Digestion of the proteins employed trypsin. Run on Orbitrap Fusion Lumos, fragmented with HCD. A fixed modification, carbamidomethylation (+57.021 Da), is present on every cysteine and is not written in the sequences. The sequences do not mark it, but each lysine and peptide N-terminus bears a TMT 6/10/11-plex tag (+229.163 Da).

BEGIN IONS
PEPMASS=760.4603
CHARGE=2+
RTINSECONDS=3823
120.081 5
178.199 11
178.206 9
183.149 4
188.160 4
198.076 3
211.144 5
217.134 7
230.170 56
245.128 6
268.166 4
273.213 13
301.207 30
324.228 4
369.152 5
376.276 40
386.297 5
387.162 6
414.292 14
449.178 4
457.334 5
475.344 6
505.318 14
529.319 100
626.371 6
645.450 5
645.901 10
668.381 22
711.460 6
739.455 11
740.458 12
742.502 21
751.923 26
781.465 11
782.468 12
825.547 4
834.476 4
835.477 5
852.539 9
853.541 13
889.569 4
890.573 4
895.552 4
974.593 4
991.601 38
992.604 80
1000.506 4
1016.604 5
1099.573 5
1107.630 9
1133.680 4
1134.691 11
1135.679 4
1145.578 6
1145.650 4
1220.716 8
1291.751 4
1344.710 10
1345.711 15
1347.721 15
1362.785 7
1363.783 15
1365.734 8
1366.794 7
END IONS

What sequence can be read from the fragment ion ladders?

The precursor, m/z 760.4603 with charge state 2+, has neutral mass 1518.906 Da.

The y ions, taken from the C-terminus, build up from water plus a proton (19.018):
y1 376.276: +357.258 = K(+229.16)
y2 505.318: +129.042 = E
y3 668.381: +163.063 = Y
y4 781.465: +113.084 = L/I
y6 991.601: +210.136 = a gap that fits L/I + P (order open)
Mass difference, last y ion to MH+: 528.31 = a gap that fits L/I + W, after taking off the terminal +229.16 (order open)

b ions, from the N-terminus, starting at a proton (1.007):
b1 301.207: +300.200 = A with the terminal +229.16
b2 414.292: +113.085 = L/I
b3 529.319: +115.027 = D
b4 626.371: +97.052 = P
b5 739.455: +113.084 = L/I
b6 852.539: +113.084 = L/I
Gap from the last b ion to MH+ - H2O: 649.36 = an open gap

The peptide comes out as ALDPLLYEK, calculated mass 1518.906 Da. These steps cannot tell L from I.

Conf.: firm
Annotated peaks: 230.170 (whole tag); 273.213 (a(1)); 301.207 (b(1)); 324.228 (internal PLL); 376.276 (y(1)); 386.297 (a(2)); 414.292 (b(2)); 505.318 (y(2)); 529.319 (b(3)); 626.371 (b(4)); 668.381 (y(3)); 711.460 (a(5)); 739.455 (b(5)); 781.465 (y(4)); 852.539 (b(6)); 991.601 (y(6))